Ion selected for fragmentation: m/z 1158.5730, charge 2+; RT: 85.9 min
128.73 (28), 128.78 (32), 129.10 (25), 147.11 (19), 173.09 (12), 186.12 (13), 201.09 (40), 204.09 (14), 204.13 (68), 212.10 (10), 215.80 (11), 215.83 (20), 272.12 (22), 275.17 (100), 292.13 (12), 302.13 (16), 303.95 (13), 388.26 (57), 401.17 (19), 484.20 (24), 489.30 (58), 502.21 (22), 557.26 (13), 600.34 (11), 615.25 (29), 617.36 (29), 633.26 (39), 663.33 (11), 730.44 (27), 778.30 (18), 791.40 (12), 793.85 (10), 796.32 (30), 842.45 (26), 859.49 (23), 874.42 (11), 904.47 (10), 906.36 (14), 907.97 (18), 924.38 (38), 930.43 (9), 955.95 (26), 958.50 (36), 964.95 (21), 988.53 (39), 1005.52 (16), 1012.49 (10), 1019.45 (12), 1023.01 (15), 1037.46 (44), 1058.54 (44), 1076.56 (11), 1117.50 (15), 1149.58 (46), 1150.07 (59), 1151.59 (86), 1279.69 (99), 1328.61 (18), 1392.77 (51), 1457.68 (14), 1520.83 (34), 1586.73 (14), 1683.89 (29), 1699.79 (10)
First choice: AEAETMYQIKYEELQTLAGK, 99%
PTMs: none | Chemical formula: C102H162N24O35S | Mass error: -1.8 ppm | Matched intensity: 82% | Observed mass: 2315.131 Da | Order taken from the database: A1-E2
Fragment ions:
128.73 28 n/a
128.78 32 n/a
129.10 25 y1-H2O
147.11 19 y1
173.09 12 a2
186.12 13 y2-H2O
201.09 40 b2
204.09 14 n/a
204.13 68 y2
212.10 10 n/a
215.80 11 n/a
215.83 20 n/a
272.12 22 b3
275.17 100 y3
292.13 12 internal-YQ
302.13 16 internal-AET
303.95 13 n/a
388.26 57 y4
401.17 19 b4
484.20 24 b5-H2O
489.30 58 y5
502.21 22 b5
557.26 13 n/a
600.34 11 y6-NH3
615.25 29 b6-H2O
617.36 29 y6
633.26 39 b6
663.33 11 n/a
730.44 27 y7
778.30 18 b7-H2O
791.40 12 n/a
793.85 10 b13²⁺
796.32 30 b7
842.45 26 y14²⁺
859.49 23 y8
874.42 11 n/a
904.47 10 n/a
906.36 14 b8-H2O
907.97 18 y15²⁺
924.38 38 b8
930.43 9 n/a
955.95 26 b16-H2O²⁺
958.50 36 y16²⁺
964.95 21 b16²⁺
988.53 39 y9
1005.52 16 n/a
1012.49 10 b17-H2O²⁺
1019.45 12 b9-H2O
1023.01 15 y17²⁺
1037.46 44 b9
1058.54 44 y18²⁺
1076.56 11 n/a
1117.50 15 n/a
1149.58 46 n/a
1150.07 59 prec-NH3²⁺
1151.59 86 y10
1279.69 99 y11
1328.61 18 b11
1392.77 51 y12
1457.68 14 n/a
1520.83 34 y13
1586.73 14 n/a
1683.89 29 y14
1699.79 10 b14

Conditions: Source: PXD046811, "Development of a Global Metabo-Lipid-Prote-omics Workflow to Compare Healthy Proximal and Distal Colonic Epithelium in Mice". Sampled organism(s): Mus musculus. Conditions of this sample: genotype: wild type; health: healthy. The protease here was trypsin. Instrument = Q Exactive HF-X; fragmentation = HCD.